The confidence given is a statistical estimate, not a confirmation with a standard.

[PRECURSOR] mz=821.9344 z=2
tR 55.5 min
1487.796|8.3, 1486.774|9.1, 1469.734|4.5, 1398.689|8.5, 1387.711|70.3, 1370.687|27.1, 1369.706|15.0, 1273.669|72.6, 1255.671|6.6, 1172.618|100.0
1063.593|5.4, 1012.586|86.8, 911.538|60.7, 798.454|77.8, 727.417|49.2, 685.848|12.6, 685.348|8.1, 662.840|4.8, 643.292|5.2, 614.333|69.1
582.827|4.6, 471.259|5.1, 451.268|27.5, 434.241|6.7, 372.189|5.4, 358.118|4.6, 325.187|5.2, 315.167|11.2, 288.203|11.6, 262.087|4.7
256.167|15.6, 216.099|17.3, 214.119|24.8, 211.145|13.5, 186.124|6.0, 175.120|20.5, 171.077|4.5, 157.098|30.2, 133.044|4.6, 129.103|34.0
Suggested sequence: GVVNTC(+57.02)TLAIYYLR - confident
Formula: C74H119N19O21S; Explained intensity: 92%; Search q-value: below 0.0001; Organism: Gibberella zeae
Fragment annotation:
a2: 129.103
imm. C(cam): 133.044
b2: 157.098
y1: 175.120
int VN-28: 186.124
int VN: 214.119
int NT: 216.099
b3: 256.167
int TC(+57.02): 262.087
y2: 288.203
int VNT: 315.167
y3-17: 434.241
y3: 451.268
b5: 471.259
y4: 614.333
y11-18^2: 685.348
y11-17^2: 685.848
y5: 727.417
y6: 798.454
y7: 911.538
y8: 1012.586
y9: 1172.618
y10: 1273.669
y11-18: 1369.706
y11-17: 1370.687
y11: 1387.711
y12: 1486.774

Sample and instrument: Sample species: Fusarium graminearum. Sample conditions: extract: stress granule-enriched fraction. The protease here was trypsin. The instrument was Q Exactive.